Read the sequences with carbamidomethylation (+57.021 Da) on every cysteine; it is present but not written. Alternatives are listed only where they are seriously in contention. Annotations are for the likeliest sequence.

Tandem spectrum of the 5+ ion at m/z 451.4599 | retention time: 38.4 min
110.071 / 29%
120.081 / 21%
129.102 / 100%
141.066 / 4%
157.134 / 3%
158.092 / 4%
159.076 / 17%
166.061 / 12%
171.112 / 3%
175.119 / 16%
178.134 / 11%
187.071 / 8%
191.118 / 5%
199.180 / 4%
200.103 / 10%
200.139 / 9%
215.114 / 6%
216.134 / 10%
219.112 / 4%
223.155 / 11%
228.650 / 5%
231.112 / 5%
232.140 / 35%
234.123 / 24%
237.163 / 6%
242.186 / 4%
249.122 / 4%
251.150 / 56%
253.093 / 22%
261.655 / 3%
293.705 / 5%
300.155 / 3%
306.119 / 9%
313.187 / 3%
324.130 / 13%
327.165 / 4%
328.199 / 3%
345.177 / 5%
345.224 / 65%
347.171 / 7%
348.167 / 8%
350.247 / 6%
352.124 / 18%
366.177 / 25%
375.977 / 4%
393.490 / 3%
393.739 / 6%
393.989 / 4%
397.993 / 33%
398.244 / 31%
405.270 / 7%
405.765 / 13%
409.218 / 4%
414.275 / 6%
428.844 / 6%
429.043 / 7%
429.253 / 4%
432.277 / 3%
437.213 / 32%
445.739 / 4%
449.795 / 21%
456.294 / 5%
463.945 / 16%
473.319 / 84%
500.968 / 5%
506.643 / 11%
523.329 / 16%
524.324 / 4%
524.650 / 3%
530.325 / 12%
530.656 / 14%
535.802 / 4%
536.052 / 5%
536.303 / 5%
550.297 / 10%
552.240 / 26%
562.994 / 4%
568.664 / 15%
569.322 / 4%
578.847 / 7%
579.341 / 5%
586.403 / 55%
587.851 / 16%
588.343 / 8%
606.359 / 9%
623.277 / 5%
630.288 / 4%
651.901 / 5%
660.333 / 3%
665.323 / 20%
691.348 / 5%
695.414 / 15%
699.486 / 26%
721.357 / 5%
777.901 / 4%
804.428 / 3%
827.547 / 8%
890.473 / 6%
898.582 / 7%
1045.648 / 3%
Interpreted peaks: y4 = 473.319, y3 = 345.224, b2 = 251.150, y5 = 586.403, y2 = 232.140, b4 = 437.213, imm. H = 110.071, y6 = 699.486, b3 = 366.177, HD internal = 253.093, y8 2+ = 449.795, imm. F = 120.081, b6 = 665.323, DA-CO internal = 159.076, y1 = 175.119, y12 3+ = 463.945, y9 2+ = 523.329, y10 2+ = 587.851, y12 2+ = 695.414, y15 3+ = 568.664, y14 3+ isotope = 530.656, y7-NH3 2+ = 405.765, HDA internal = 324.130, y14 3+ = 530.325, y13 3+ = 506.643, a2 = 223.155, b5 = 550.297, AQ internal = 200.103, KS internal = 216.134, AK internal = 200.139, y16 3+ = 606.359, b3-H2O = 348.167, DA internal = 187.071, y7 = 827.547, y10-H2O 2+ = 578.847, FAQ internal = 347.171, y19 5+ isotope = 429.043, y8 = 898.582, y2-NH3 = 215.114, y4 2+ = 237.163, y6 2+ = 350.247, y19 5+ = 428.844, y7 2+ = 414.275, y11 2+ = 651.901, y4-NH3 2+ = 228.650, SKE internal = 345.177, y5 2+ = 293.705, y10-NH3 2+ = 579.341, y4-NH3 = 456.294, IK internal = 242.186, y1-NH3 = 158.092, SKE-H2O internal = 327.165, b14 2+ = 777.901, a4 = 409.218, b4 2+ = 219.112, y9 = 1045.648, DAL internal = 300.155, y3-NH3 = 328.199, IG internal = 171.112, AQI internal = 313.187
Call: LHDALDAKSKEFAQIIKIGR
Probability: 0.99
Theoretical neutral mass: 2252.2641 Da
Error: -0.4 ppm
Cleavages seen: 19 of 19
Source protein: Fumarate hydratase, mitochondrial (FH, P07954)
Position in protein: 214-233
Species: Homo sapiens
Residues whose order the peaks leave open: none

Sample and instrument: Sample organism: Homo sapiens. Enzymatic digestion was performed using trypsin. For these spectra the fragmentation method was HCD.